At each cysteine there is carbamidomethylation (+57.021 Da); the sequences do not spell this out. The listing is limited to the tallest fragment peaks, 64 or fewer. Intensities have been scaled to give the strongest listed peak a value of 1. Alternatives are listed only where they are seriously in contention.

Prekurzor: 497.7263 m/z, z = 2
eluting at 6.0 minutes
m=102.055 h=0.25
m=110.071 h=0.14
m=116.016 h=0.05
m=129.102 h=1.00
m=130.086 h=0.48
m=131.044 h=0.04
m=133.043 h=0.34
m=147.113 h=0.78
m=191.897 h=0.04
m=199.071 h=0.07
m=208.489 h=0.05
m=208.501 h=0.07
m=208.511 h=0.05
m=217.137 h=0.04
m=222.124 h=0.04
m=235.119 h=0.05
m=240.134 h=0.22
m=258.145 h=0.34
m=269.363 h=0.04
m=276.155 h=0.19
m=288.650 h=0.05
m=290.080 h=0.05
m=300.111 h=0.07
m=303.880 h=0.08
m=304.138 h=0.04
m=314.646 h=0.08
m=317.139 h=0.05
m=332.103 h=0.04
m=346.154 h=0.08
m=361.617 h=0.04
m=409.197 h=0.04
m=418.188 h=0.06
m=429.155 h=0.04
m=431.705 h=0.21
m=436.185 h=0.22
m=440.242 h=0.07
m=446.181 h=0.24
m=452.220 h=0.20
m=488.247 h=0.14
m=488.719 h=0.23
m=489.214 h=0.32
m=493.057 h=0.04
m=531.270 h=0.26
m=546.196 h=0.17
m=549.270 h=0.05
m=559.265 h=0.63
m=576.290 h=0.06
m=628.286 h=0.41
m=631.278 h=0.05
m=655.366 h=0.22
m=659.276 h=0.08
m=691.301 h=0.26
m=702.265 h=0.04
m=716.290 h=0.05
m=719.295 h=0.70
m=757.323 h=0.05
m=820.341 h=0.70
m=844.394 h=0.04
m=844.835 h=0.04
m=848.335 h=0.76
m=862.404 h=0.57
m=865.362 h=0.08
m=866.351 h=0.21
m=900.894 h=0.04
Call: CRELCEK
Confidence: 0.99
Explained intensity: 67%
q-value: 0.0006
Neutral mass: 993.438 Da
Explained peaks:
102.06,immonium E
129.10,y1-H2O
130.09,y1-NH3
133.04,a1
147.11,y1
258.15,y2-H2O
276.16,y2
290.08,internal CE
300.11,b2-NH3
317.14,b2
409.20,y6-NH3++
418.19,a3
429.16,b3-NH3
436.19,y3
446.18,b3
488.72,p-H2O++
489.21,p-NH3++
531.27,a4
549.27,y4
559.27,b4
691.30,a5
702.27,b5-NH3
719.30,b5
820.34,a6
848.34,b6

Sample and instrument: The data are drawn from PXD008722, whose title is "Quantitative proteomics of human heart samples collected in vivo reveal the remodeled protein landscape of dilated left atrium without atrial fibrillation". Source organism: Homo sapiens. Sample conditions: material: right atrium biopsy; clinical group: mitral valve regurgitation; fraction: 5. The digestion used trypsin. Precursors were fragmented using HCD; instrument: Q Exactive.